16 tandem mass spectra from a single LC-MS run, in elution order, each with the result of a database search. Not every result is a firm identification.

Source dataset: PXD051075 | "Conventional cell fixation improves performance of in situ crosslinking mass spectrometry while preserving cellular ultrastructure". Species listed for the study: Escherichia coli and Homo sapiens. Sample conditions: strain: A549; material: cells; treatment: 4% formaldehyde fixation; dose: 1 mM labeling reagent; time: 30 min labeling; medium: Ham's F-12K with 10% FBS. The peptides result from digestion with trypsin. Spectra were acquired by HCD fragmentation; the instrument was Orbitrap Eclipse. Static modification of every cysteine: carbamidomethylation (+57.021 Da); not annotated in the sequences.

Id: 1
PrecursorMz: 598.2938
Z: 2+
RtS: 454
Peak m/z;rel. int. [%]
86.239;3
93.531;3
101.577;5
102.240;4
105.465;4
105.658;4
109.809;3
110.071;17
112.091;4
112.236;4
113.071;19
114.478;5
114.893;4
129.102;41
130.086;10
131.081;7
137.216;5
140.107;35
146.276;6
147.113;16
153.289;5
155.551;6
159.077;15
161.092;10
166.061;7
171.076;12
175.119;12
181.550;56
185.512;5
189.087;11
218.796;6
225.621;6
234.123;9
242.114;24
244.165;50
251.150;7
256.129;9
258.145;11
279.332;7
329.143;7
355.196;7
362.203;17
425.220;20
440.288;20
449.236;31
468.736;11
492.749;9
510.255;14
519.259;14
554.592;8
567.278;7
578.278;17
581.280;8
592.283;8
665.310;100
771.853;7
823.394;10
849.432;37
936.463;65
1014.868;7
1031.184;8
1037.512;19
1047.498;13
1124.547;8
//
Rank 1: ASTSK(+56.03)SESSQK (90%)
Modifications: propionylation on K5
Elemental formula: C47H82N14O22
Monoisotopic mass: 1194.5728 Da
Share of listed intensity explained: 55%
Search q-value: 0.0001
Measured neutral mass: 1194.573 Da
Annotation:
y6	665.310
y8	936.463
y1-18	129.102
y7	849.432
y4	449.236
b3-18	242.114
y7^2+	425.220
y9	1037.512
y3	362.203
y5	578.278
y1	147.113
b2	159.077
y9-18^2+	510.255
y9^2+	519.259
internal-ST-18	171.076
internal-ST	189.087
y8^2+	468.736
y2-17	258.145
y1-17	130.086
internal-ST-28	161.092
y10	1124.547
b4-18	329.143
a2	131.081

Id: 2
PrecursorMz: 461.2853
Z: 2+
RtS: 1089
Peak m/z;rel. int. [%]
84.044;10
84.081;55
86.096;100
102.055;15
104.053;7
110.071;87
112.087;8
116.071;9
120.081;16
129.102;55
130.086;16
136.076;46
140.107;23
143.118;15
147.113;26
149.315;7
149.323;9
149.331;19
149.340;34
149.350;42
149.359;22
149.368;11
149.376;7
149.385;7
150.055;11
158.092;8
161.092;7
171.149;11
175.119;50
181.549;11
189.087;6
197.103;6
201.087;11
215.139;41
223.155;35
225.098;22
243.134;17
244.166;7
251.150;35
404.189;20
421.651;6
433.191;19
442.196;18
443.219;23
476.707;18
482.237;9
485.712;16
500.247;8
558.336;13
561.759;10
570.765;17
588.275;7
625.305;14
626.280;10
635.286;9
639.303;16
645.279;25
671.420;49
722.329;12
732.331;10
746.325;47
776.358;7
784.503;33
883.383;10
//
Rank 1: HLIK(+56.03)AQR (90%)
Modifications: propionylation on K4
Elemental formula: C41H72N14O10
Monoisotopic mass: 920.5556 Da
Share of listed intensity explained: 32%
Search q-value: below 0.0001
Measured neutral mass: 920.556 Da
Annotation:
imm L/I	86.096
imm H	110.071
y1	175.119
y5	671.420
b2	251.150
a2	223.155
y6	784.503
y4	558.336
imm Q-17	84.044
imm R-17	112.087
y1-17	158.092

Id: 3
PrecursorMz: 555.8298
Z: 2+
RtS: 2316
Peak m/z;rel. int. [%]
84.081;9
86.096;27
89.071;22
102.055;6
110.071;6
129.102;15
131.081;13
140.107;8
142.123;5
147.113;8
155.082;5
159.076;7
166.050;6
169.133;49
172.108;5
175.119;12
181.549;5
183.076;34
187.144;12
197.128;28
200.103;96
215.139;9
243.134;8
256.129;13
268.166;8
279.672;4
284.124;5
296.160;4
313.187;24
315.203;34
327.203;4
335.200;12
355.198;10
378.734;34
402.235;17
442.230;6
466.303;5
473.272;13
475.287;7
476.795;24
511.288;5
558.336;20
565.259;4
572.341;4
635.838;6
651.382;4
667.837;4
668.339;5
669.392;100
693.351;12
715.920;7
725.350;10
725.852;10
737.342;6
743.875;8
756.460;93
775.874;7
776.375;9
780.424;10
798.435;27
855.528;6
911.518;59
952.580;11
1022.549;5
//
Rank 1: SAPVPK(+56.03)K(+56.03)GSK (90%)
Modifications: propionylation on K6 and propionylation on K7
Elemental formula: C50H87N13O15
Monoisotopic mass: 1109.6445 Da
Share of listed intensity explained: 27%
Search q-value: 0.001
Measured neutral mass: 1109.645 Da
Annotation:
y6	756.460
y6^2+	378.734
y8^2+	476.795
b7-17^2+	402.235
y1-18	129.102
a2	131.081
b3	256.129
y8	952.580
b4	355.198
imm K-17	84.081
y1	147.113
internal-APV	268.166
y4	475.287
b2	159.076
y7	855.528
internal-PK(+56.03)K(+56.03)	466.303
a4	327.203

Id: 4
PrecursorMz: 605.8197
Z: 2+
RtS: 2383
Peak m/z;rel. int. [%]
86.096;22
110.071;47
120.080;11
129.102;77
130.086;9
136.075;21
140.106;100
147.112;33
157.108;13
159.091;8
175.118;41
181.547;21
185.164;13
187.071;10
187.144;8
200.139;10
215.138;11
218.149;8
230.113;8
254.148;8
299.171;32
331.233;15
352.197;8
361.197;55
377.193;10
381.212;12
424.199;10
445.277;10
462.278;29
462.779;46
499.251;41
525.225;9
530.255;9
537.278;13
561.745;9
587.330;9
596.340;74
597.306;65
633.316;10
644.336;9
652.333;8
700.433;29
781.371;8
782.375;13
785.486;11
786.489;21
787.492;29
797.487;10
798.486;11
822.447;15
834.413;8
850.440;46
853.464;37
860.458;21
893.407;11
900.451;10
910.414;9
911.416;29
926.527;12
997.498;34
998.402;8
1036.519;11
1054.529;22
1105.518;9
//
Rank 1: RGPPEK(+56.03)EWR (85%); alternatively something unlisted (15%)
Modifications: propionylation on K6
Elemental formula: C54H83N17O15
Monoisotopic mass: 1209.6255 Da
Share of listed intensity explained: 22%
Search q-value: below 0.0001
Measured neutral mass: 1209.625 Da
Annotation:
parent-17^2+	597.306
y2	361.197
b7	850.440
y1	175.118
y8	1054.529
a7	822.447
b5	537.278
y1-18	157.108
b8	1036.519
y6	900.451
imm W	159.091
b6-18^2+	352.197

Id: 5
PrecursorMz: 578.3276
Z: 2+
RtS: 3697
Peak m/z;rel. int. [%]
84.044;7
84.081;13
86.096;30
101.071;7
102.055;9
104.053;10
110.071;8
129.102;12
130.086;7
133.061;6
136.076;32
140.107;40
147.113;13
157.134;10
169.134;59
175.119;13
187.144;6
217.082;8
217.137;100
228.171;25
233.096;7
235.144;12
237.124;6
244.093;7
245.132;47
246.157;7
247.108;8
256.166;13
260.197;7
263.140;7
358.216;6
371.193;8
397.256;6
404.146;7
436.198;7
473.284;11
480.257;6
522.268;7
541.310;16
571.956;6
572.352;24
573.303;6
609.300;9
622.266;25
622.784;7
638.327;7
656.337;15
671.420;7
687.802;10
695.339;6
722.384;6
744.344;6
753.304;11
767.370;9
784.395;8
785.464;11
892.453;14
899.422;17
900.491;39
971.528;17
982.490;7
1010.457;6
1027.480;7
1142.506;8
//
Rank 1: K(+56.03)ADNVVNIAR (85%); alternatively something unlisted (15%)
Modifications: propionylation on K1
Elemental formula: C49H86N16O16
Monoisotopic mass: 1154.6408 Da
Share of listed intensity explained: 24%
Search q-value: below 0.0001
Measured neutral mass: 1154.641 Da
Annotation:
y8	900.491
imm L/I	86.096
a2	228.171
y5	572.352
y9	971.528
y1	175.119
b2	256.166
y7	785.464
y4	473.284
a1	157.134
b3	371.193
y6	671.420
y2	246.157

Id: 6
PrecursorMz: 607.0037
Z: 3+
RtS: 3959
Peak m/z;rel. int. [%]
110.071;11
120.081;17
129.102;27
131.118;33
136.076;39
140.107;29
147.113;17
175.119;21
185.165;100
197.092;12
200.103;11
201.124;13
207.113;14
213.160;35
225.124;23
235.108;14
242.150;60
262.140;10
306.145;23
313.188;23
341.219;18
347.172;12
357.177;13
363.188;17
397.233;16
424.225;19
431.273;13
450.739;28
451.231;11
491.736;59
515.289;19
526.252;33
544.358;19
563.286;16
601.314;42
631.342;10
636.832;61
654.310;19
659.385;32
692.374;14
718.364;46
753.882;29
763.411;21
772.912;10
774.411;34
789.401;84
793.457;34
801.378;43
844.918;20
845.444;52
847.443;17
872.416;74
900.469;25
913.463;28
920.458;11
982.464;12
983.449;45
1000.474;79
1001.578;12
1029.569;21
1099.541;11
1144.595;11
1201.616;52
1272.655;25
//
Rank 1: K(+56.03)AEVEGKDLPEHAVLK (20%); alternatively KAEVEGK(+56.03)DLPEHAVLK (5%); alternatively something unlisted (75%)
The site of the modification is ambiguous.
Measured neutral mass: 1817.989 Da
Annotation for the leading candidate:
y7	793.457
b8	913.463
y1-18	129.102
y1	147.113
y7^2+	397.233
imm H	110.071

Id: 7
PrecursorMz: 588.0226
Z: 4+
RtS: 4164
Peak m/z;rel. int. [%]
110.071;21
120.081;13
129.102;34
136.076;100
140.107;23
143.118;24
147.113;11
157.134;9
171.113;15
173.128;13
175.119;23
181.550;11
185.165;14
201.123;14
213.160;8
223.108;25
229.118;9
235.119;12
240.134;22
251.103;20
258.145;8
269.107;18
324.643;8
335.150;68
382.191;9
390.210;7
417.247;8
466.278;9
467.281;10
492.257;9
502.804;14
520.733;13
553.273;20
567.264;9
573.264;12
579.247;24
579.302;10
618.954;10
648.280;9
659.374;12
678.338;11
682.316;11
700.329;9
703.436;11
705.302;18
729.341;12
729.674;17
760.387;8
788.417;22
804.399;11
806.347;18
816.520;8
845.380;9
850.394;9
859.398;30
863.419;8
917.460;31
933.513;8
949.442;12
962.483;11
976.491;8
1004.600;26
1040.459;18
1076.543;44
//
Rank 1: YSIMHPGTHVWPHTGPTN(+0.98)CR (98%)
Modifications: deamidation on N18
Elemental formula: C103H149N31O29S2
Monoisotopic mass: 2348.0579 Da
Share of listed intensity explained: 47%
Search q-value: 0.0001
Measured neutral mass: 2348.061 Da
Annotation:
imm Y	136.076
y2	335.150
y15^2+	859.398
a2	223.108
y1	175.119
imm H	110.071
b2	251.103
y7	806.347
y6	705.302
y9	1040.459
internal-MH	269.107
internal-SI	201.123
internal-SI-28	173.128
y9^2+	520.733
internal-HP	235.119
y15^3+	573.264
b6	729.341
internal-PGTHVW	678.338
y16^3+	618.954
y5	648.280
y15-18^2+	850.394
y18^3+	700.329
internal-IMH	382.191
internal-PGTHV	492.257
y5^2+	324.643

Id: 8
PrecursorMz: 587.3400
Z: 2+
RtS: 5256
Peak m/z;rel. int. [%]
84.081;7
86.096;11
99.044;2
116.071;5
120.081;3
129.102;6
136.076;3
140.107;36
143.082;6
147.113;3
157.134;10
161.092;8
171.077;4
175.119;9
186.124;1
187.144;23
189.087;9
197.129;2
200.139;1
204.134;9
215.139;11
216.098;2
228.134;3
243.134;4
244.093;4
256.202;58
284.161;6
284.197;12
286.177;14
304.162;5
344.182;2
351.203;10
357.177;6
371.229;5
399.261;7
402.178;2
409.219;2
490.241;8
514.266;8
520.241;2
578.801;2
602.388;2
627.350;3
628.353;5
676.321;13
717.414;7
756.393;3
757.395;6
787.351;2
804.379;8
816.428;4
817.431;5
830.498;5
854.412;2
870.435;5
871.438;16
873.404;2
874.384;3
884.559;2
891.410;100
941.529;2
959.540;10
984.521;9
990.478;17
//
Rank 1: TIELDGK(+56.03)TIK (40%); alternatively something unlisted (60%)
Measured neutral mass: 1172.665 Da
Annotation:
a2	187.144
b2	215.139
imm L/I	86.096
y8	959.540
y6	717.414
imm K-17	84.081
y1-18	129.102
y7	830.498
y1	147.113
b3	344.182
y8-18	941.529
b2-18	197.129
y5	602.388

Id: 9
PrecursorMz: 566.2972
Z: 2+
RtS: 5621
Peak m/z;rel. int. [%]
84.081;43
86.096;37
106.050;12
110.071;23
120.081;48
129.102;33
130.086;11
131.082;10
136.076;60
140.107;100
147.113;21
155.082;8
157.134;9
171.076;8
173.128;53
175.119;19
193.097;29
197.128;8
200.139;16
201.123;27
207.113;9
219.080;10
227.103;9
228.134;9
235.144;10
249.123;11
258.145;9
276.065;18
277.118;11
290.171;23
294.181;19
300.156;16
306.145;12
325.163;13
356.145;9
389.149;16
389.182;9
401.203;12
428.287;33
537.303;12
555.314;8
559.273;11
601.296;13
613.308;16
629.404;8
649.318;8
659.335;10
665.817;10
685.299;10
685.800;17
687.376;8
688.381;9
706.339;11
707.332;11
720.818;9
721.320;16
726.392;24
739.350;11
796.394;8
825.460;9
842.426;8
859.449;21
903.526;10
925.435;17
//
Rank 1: SLGPSLATDK(+56.03)S (70%); alternatively something unlisted (30%)
Measured neutral mass: 1130.580 Da
Annotation:
a2	173.128
imm L/I	86.096
b2	201.123
y2	290.171
b6-18	537.303
y1	106.050
y5-18	559.273
b3	258.145
b6	555.314
b9	842.426

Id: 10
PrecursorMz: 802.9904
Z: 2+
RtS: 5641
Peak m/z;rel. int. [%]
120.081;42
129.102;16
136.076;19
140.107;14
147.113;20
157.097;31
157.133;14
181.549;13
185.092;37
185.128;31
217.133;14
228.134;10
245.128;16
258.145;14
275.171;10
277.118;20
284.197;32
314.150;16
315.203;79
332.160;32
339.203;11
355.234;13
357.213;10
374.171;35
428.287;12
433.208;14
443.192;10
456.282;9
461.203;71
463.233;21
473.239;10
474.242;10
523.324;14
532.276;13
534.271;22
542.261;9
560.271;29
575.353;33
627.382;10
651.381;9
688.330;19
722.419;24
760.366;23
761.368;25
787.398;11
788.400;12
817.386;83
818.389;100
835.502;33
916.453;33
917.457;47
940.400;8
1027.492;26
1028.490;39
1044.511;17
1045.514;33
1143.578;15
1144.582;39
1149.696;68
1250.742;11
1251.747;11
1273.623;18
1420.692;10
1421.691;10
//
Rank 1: ALVATPGK(+56.03)K(+56.03)GAAIPAK (90%)
Modifications: propionylation on K8 and propionylation on K9
Elemental formula: C74H129N19O20
Monoisotopic mass: 1603.9661 Da
Share of listed intensity explained: 25%
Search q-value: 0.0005
Measured neutral mass: 1603.966 Da
Annotation:
y3	315.203
y11	1149.696
y11^2+	575.353
b3	284.197
b2	185.128
y1	147.113
y1-18	129.102
a2	157.133
internal-PGK(+56.03)K(+56.03)	523.324
b4	355.234
y4	428.287
y12 13C	1251.747
internal-PGK(+56.03)	339.203
y12	1250.742
y7	627.382
internal-PGK(+56.03)K(+56.03)GA	651.381
b5	456.282

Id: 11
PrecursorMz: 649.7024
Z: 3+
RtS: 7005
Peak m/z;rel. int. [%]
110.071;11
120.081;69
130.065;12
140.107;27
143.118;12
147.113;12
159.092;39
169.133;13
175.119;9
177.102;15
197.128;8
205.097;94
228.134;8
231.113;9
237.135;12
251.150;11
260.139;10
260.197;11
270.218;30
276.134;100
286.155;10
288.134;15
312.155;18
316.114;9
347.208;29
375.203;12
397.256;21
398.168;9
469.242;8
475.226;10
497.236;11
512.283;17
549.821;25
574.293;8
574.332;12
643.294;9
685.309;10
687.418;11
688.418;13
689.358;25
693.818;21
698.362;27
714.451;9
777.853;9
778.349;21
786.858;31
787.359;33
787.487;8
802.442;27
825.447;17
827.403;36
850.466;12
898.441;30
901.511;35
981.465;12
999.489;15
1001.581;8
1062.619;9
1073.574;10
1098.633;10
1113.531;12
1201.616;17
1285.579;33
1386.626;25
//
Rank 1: no peptide assigned
Measured neutral mass: 1946.085 Da

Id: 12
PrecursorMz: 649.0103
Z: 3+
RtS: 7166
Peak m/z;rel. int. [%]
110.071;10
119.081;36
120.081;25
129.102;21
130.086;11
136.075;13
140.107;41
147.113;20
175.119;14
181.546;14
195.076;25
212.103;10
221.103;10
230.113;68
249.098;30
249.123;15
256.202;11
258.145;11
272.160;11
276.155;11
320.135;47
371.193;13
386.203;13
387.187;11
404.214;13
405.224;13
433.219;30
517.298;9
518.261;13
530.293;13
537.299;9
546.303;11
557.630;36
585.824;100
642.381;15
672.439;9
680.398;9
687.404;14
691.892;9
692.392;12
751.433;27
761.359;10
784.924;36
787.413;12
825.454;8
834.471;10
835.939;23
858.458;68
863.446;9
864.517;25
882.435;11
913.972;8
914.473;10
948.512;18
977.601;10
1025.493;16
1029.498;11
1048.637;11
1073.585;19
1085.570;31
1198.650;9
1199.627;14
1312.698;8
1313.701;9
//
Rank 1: TQFGEK(+56.03)IHNFGLIQEK (90%)
Modifications: propionylation on K6
Elemental formula: C89H137N23O26
Monoisotopic mass: 1944.0105 Da
Share of listed intensity explained: 40%
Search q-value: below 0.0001
Measured neutral mass: 1944.009 Da
Annotation:
b2	230.113
y14^2+	858.458
y13^2+	784.924
y9	1085.570
imm F	120.081
y1-18	129.102
y1	147.113
y8	948.512
y6	687.404
internal-FGEK(+56.03)	518.261
internal-GEK(+56.03)	371.193
y3	404.214
y3-18	386.203
y11^2+ 13C	692.392
y2-18	258.145
y2	276.155
y1-17	130.086
y3-17	387.187
y15-17^2+ 13C	914.473
imm H	110.071
b2-18	212.103
y7	834.471
y11^2+	691.892
y4	517.298
y10	1198.650
y15-17^2+	913.972

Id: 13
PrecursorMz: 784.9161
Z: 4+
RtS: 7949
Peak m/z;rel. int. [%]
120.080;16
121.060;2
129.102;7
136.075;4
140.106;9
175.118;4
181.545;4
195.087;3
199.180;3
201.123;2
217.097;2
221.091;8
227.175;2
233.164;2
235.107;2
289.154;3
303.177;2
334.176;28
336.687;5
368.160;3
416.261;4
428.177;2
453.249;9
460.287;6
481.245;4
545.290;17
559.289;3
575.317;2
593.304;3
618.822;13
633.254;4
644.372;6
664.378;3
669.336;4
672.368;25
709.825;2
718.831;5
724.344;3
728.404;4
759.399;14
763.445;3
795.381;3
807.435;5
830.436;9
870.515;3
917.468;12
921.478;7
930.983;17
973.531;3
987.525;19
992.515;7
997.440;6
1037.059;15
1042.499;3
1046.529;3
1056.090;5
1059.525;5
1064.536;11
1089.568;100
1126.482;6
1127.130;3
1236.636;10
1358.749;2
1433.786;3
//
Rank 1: GHTK(+56.03)K(+56.03)VTSVVFHPSQDLVFSASPDATIR (85%); alternatively something unlisted (15%)
Modifications: propionylation on K4 and propionylation on K5
Elemental formula: C141H222N38O43
Monoisotopic mass: 3135.6353 Da
Share of listed intensity explained: 40%
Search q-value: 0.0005
Measured neutral mass: 3135.635 Da
Annotation:
internal-VFS	334.176
y6	672.368
b17^2+	987.525
b16^2+	930.983
imm F	120.080
b18^2+	1037.059
y7	759.399
y9	917.468
y10	1064.536
y8	830.436
y4	460.287
y6^2+	336.687
y1	175.118
b12	1433.786
b2	195.087
y10-18	1046.529
b6	763.445
b5	664.378
internal-PSQD	428.177
y5	575.317

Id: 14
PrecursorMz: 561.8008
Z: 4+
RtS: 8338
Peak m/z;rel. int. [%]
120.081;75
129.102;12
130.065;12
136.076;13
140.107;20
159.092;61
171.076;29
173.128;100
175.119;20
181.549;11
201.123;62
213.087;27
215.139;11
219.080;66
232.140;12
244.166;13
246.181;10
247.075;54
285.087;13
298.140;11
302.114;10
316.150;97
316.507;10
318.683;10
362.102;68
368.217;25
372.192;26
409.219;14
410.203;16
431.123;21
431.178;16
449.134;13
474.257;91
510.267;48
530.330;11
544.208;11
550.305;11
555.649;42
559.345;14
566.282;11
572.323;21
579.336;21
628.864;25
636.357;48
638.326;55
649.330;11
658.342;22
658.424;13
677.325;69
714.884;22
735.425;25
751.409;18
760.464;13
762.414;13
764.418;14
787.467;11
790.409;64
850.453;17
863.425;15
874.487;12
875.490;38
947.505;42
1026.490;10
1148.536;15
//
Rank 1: ITELMQVLK(+56.03)DLNHGKYER as its M+1 isotope (35%); alternatively something unlisted (65%)
Measured neutral mass: 2243.174 Da (M+1 peak)
Annotation:
y10^2+	658.342
y11^2+	714.884
y1	175.119
y12^2+	764.418
imm Y	136.076
y9^2+	566.282
y10-18^2+	649.330
b2	215.139

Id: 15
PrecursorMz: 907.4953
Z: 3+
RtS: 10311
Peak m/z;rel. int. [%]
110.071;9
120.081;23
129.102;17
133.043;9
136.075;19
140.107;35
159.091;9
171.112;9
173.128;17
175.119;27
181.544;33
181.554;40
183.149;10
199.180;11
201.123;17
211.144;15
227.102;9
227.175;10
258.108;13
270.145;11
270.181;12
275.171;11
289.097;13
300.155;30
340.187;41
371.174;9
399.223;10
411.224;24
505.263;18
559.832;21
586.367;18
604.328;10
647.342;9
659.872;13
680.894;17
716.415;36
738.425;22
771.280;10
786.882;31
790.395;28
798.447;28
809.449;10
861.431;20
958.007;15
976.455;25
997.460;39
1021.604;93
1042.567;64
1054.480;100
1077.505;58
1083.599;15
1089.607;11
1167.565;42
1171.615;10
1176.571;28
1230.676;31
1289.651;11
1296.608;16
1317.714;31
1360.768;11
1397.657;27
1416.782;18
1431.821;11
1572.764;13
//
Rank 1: TVLSSHK(+56.03)VLPLEALVTDAGEVTEAGK (75%); alternatively something unlisted (25%)
Measured neutral mass: 2719.464 Da
Annotation:
b9	1021.604
y11	1077.505
internal-PLE	340.187
b13^2+	716.415
y8	790.395
y12	1176.571
y10	976.455
internal-PLEA	411.224
b10^2+	559.832
y9	861.431
y5	505.263
y1-18	129.102
a2	173.128
b2	201.123
b12^2+	680.894
internal-AGE	258.108
y3	275.171
b12	1360.768
b13	1431.821
y13	1289.651
b7	809.449
y6	604.328
imm H	110.071

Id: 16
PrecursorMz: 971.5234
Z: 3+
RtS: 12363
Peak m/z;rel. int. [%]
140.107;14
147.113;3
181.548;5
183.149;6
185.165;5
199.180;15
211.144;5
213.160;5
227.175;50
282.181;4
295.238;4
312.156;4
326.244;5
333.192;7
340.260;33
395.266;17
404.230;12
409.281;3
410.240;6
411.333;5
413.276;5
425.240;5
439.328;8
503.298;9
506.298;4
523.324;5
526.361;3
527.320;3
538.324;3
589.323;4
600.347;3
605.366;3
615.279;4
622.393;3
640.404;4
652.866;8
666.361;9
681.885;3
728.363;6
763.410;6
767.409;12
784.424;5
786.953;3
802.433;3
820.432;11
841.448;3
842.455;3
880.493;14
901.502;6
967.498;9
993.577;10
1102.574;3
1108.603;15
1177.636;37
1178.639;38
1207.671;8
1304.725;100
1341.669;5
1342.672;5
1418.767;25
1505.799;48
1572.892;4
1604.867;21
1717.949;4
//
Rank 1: IGEWELIQESGVPLK(+56.03)PLFGPGYTGIR (40%); alternatively something unlisted (60%)
Measured neutral mass: 2911.548 Da
Annotation:
y11 13C	1178.639
y11	1177.636
y8	820.432
y9	967.498
y6	666.361
b6	728.363
y7	763.410
b12 13C	1342.672
b12	1341.669
b5	615.279
y11^2+	589.323
b7 13C	842.455
b7	841.448